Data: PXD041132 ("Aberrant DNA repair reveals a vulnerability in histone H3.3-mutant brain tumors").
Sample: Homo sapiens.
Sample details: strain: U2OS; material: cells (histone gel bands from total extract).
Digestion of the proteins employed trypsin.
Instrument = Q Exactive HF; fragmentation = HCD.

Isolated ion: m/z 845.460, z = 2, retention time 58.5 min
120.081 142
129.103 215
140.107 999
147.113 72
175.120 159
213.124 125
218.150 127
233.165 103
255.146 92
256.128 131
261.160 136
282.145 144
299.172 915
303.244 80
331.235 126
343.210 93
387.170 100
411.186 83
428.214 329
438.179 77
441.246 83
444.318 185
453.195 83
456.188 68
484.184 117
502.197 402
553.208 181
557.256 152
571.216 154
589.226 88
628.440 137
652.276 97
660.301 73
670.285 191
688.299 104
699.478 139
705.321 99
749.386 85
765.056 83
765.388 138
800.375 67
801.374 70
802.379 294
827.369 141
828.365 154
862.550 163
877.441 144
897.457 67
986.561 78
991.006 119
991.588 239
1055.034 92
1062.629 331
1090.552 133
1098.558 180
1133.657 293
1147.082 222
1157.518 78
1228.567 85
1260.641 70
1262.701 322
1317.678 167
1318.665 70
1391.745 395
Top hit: NK[+56.0262]EEAAEYAK[+56.0262]LLAK
Confidence in the match: fairly high
Other possibilities: nothing close
PTMs: propionylation on K2 and propionylation on K10; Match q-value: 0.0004; Protein: Small ribosomal subunit protein eS6 (RPS6, P62753); Protein positions: 202-215; Organism: Homo sapiens
Peak identities: 147.113 y1; 218.150 y2; 331.235 y3; 444.318 y4; 628.440 y5; 699.478 y6; 862.550 y7; 991.588 y8; 1062.629 y9; 1133.657 y10; 1262.701 y11; 1391.745 y12; 299.172 b2; 428.214 b3; 557.256 b4; 828.365 b7; 129.103 y1-H2O; 282.145 b2-NH3; 411.186 b3-NH3; 800.375 a7; 801.374 a7 iso1